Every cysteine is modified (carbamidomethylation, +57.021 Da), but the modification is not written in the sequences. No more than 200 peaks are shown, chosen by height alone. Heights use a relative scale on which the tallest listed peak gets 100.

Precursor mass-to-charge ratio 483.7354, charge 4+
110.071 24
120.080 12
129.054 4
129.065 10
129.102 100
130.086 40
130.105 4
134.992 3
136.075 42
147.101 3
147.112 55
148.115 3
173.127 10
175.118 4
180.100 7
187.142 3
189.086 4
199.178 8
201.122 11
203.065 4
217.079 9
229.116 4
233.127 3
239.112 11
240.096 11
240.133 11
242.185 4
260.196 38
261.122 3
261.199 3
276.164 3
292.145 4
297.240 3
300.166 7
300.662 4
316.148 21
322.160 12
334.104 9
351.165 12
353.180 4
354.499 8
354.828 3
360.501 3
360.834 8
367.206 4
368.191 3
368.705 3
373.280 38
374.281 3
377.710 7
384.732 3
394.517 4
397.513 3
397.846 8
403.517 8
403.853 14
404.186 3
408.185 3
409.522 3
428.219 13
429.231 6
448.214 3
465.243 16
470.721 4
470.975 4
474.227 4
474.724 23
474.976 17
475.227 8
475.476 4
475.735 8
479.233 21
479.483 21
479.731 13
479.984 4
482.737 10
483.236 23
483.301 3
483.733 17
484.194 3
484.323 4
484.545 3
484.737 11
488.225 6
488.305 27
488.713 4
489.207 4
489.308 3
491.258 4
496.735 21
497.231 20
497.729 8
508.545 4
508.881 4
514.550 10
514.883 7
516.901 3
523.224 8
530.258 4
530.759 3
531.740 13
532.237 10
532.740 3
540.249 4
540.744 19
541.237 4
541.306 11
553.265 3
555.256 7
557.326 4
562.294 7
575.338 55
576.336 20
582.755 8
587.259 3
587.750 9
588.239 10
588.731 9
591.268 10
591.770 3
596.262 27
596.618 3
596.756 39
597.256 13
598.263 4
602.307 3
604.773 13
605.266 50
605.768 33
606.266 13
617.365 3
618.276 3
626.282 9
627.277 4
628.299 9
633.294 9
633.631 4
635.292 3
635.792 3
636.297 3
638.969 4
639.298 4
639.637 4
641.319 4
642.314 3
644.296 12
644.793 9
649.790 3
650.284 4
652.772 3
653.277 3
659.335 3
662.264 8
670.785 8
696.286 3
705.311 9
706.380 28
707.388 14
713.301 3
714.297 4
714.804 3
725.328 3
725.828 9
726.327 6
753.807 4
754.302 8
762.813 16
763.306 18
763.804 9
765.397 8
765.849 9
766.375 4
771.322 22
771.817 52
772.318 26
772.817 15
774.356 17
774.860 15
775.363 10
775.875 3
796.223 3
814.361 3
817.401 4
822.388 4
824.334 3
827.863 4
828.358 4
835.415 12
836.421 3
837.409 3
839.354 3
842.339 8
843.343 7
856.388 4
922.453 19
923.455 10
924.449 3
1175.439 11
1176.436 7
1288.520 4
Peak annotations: y1 147.112, y2 260.196, y3 373.280, y3^2+ 187.142, y4 488.305, y5 575.338, y6 706.380, y7 835.415, y8 922.453, y9^2+ 530.258, y11^2+ 644.296, y12^2+ 725.828, y13^2+ 774.356, b10^3+ 409.522, y1-18 129.102, y1-17 130.086, y2-18 242.185, y5-18 557.326, y7-18 817.401, y11-18^2+ 635.292, y13-17^2+ 765.849, b2-18 239.112, b2-17 240.096, b3-18 367.206, b3-17 368.191, b4-17 465.243, b4-17^2+ 233.127, b5-17 628.299, b7-17 856.388, b8-18^2+ 496.735, b9-18^2+ 540.249, b9-17^2+ 540.744, b10-18^2+ 604.773, b10-17^2+ 605.266, b11-17^2+ 670.785, b12-17^2+ 714.297, b13-18^2+ 771.322, b13-17^2+ 771.817, b14-18^2+ 827.863, prec-18^4+ 479.233, prec-17^4+ 479.483, prec^4+ 483.733, int SE-28 189.086, int DL-28 201.122, int SD 203.065, int SE 217.079, int DL 229.116, int PY 261.122, int SDL 316.148, int MSD 334.104, int SDLL 429.231, int PYNN 489.207, int PYNNHS 713.301, imm H 110.071, imm Y 136.075, y1-18 13C 130.105, y1 13C 148.115, y2 13C 261.199, y3 13C 374.281, prec-17^4+ 13C 479.731, prec-17^4+ 13C2 479.984, y4 13C 489.308, y9^2+ 13C 530.759, y5 13C 576.336, b10-17^2+ 13C 605.768, b10-17^2+ 13C2 606.266, y11-18^2+ 13C 635.792, y11-18^2+ 13C2 636.297, y11^2+ 13C 644.793, y6 13C 707.388, b12-17^2+ 13C 714.804, y12^2+ 13C 726.327, b13-17^2+ 13C 772.318, b13-17^2+ 13C2 772.817, y13^2+ 13C 774.860, y13^2+ 13C2 775.363, b14-18^2+ 13C 828.358, y7 13C 836.421, y8 13C 923.455
Sequences that fit:
  QQKPYNNHSEMSDLLK: 0.99
Mass error: -4.2 ppm | Explained intensity: 58% | Cleavages seen: 12 of 15 | Organism: Homo sapiens | Observed mass: 1930.912 Da | Order not fixed by the main ion series: Q1-K3

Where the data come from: The material is from Homo sapiens. Note that fragmentation was by HCD.